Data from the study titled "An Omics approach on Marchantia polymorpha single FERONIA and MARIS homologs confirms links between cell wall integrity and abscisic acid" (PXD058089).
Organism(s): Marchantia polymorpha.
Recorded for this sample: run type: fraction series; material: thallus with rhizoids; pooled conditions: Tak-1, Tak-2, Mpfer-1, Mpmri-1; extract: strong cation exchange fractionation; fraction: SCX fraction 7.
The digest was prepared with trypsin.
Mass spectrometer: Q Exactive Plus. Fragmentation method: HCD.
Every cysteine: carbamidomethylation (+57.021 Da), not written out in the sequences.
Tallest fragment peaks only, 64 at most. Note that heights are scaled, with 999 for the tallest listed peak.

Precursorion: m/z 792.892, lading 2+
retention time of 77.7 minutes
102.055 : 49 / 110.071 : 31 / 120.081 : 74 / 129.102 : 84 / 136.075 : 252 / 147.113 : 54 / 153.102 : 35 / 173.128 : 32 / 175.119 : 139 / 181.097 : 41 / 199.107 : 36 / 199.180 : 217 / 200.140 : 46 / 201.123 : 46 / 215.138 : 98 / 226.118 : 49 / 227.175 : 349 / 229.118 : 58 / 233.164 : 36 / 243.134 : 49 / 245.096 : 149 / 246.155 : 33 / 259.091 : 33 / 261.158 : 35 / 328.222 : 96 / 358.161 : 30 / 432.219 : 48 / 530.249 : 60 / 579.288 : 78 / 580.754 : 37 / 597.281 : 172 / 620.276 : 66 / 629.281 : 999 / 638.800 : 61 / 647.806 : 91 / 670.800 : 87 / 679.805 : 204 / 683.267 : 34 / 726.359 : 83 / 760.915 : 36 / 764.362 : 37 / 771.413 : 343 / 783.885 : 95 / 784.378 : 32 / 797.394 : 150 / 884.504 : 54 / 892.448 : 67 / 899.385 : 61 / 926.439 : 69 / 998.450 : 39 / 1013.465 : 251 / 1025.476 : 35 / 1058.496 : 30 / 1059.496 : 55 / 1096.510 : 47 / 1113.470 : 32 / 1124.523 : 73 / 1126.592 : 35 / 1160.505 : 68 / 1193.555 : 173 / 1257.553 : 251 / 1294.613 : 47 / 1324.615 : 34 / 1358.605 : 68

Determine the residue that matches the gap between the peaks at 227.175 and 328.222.
The match is threonine (T): gap 101.047, residue mass 101.048.

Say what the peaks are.
- 629.28: y10²⁺
- 227.18: b2
- 1013.47: y8
- 1257.55: y10
- 199.18: a2
- 679.81: y11²⁺
- 1193.56: y10-CH4SO
- 597.28: y10-CH4SO²⁺
- 797.39: y6
- 245.10: int(PM(ox))
- 175.12: y1
- 215.14: int(LT)
- 328.22: b3
- 783.89: p-H2O²⁺
- 647.81: y11-CH4SO²⁺
- 670.80: y11-H2O²⁺
- 726.36: y5
- 579.29: y4
- 120.08: Imm-F
- 926.44: y7
- 1160.51: y9
- 1358.61: y11
- 620.28: y10-H2O²⁺
- 102.06: Imm-E
- 432.22: y3
- 1294.61: y11-CH4SO
- 1096.51: y9-CH4SO
- 181.10: int(TP-H2O)
- 580.75: y9²⁺
- 199.11: int(TP)
- 784.38: p-NH3²⁺

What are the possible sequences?
ILTPM(ox)SEAFFQER
Est. probability: 99%

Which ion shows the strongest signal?
m/z 629.281 is identified as y10²⁺, representing the last 10 residues (PMSEAFFQER), charge 2+.

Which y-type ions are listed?
y1, y3, y4, y5, y6, y7, y8, y9, y10 and y11.